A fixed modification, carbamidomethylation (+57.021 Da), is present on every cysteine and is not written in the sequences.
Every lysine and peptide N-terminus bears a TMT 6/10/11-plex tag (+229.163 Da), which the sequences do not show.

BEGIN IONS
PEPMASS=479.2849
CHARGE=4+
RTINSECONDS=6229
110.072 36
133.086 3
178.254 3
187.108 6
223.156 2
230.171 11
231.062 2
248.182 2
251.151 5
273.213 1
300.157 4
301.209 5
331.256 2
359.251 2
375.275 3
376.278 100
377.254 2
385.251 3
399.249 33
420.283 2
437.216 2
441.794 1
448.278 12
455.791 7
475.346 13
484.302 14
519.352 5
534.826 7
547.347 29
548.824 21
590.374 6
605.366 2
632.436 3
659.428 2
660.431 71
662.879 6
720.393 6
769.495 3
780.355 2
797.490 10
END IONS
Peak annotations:
376.278	y1
660.431	b4
110.072	immonium H
399.249	b5^2+
547.347	b3
548.824	b8^2+
484.302	b7^2+
475.346	y2
448.278	b2
230.171	tag ion
797.490	b5
455.791	b6^2+
720.393	b11^2+
590.374	y3
662.879	b10^2+
251.151	LH internal
301.209	b1
519.352	a3
300.157	LGE internal
632.436	a4
769.495	a5
223.156	LH-CO internal
605.366	b9^2+
359.251	y1-NH3
420.283	a2
231.062	DD internal
437.216	HLGE internal
273.213	a1
Rank 1: AFVLHLGELDDVK (prob. 99%)
Elemental formula: C83[13C]8H146N18[15N]2O24 | Theoretical neutral mass: 1913.1028 Da | Explained intensity: 92% | Taxon: Desulfitobacterium hafniense | Residues whose order the peaks leave open: none

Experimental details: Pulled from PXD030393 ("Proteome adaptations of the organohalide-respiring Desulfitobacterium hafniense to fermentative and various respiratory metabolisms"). The analysed material came from Desulfitobacterium hafniense DCB-2. Experimental condition: strain: DCB-2; material: cells; extract: OFF-Gel peptide fraction; fraction: 03. Digest: trypsin. The spectra come from Orbitrap Fusion Lumos, and fragmentation was by HCD.